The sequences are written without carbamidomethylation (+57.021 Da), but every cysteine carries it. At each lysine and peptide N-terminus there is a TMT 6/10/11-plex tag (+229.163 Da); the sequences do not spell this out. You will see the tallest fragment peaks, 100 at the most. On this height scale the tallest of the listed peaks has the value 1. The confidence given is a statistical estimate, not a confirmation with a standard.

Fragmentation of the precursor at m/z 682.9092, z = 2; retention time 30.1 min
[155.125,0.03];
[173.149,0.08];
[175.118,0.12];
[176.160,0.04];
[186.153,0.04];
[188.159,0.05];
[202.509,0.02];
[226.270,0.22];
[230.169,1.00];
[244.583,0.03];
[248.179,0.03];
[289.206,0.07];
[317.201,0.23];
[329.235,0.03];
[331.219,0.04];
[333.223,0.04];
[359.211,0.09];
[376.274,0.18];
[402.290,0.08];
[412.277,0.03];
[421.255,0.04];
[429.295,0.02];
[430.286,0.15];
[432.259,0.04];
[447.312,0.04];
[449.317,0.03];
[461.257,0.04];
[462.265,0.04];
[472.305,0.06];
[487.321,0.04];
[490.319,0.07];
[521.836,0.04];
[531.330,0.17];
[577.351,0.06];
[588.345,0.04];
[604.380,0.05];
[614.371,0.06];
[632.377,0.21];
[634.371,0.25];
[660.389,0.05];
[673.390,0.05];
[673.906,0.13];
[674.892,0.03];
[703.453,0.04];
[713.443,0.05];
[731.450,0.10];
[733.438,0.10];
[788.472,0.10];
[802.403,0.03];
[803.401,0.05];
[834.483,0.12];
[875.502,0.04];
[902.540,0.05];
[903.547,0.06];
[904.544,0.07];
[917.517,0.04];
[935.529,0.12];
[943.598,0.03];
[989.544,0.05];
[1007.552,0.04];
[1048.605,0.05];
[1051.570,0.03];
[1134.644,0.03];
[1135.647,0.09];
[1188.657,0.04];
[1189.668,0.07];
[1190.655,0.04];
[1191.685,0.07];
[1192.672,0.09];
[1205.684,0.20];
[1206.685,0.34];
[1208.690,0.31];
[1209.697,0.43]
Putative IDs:
1) SLTTVGSNK | 99%
Elemental formula: C53[13C]8H107N13[15N]2O19
Monoisotopic mass: 1363.8077 Da
Explained intensity: 50%
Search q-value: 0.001
Taxon: Homo sapiens
Precursor neutral mass: 1363.804 Da
Peptide ends: one end was not made by the enzyme
Residues whose order the peaks leave open: none
Peaks accounted for: 230.17 [cleaved tag], 634.37 [y(4)], 317.20 [b(1)], 632.38 [b(4)], 376.27 [y(1)], 531.33 [b(3)], 430.29 [b(2)], 673.91 [parent-H2O++], 935.53 [y(7)], 834.48 [y(6)], 731.45 [b(5)], 733.44 [y(5)], 788.47 [b(6)], 402.29 [a(2)], 490.32 [y(2)], 289.21 [a(1)], 577.35 [y(3)], 472.31 [y(2)-H2O], 614.37 [b(4)-H2O], 1048.61 [y(8)], 713.44 [b(5)-H2O], 989.54 [b(8)], 917.52 [y(7)-H2O], 703.45 [a(5)], 875.50 [b(7)], 412.28 [b(2)-H2O]

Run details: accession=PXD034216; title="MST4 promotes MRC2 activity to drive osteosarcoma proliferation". Source species: Homo sapiens. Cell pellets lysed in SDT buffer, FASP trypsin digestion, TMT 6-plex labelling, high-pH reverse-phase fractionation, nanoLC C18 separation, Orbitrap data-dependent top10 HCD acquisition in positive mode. Conditions of this sample: strain: SaOS-2; material: osteosarcoma cells; tmt mix: MST4 overexpression and empty vector control, three replicates each. Proteolysis was carried out with trypsin. Setup: Orbitrap Fusion, HCD.